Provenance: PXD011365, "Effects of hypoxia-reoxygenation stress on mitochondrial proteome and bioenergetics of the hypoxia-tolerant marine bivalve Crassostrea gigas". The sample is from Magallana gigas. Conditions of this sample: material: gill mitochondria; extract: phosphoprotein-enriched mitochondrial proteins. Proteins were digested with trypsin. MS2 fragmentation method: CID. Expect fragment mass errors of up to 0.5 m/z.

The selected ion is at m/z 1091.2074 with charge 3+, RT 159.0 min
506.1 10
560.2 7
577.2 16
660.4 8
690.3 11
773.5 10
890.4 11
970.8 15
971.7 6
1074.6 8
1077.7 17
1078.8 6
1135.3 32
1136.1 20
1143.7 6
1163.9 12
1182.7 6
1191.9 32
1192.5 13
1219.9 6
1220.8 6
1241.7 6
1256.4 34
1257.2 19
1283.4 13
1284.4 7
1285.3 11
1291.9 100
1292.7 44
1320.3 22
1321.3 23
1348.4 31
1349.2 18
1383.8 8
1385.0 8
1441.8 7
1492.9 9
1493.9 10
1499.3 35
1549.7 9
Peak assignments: 660.4 = y5, 773.5 = y6, 1074.6 = y9, 970.8 = y16(2+), 1077.7 = y18(2+), 1135.3 = y19(2+), 1191.9 = y20(2+), 1256.4 = y21(2+), 1291.9 = y22(2+), 1348.4 = y23(2+), 1383.8 = y24(2+), 506.1 = b4, 577.2 = b5, 690.3 = b6, 890.4 = b8, 1492.9 = b26(2+), 1182.7 = y20-H2O(2+), 1549.7 = b27(2+) or y13-H2O
Call: [Carbamidomethyl]-AFDDAIAELDTLNEESYKDSTLIMQLLR
ID confidence: fair
Measured neutral mass: 3270.600 Da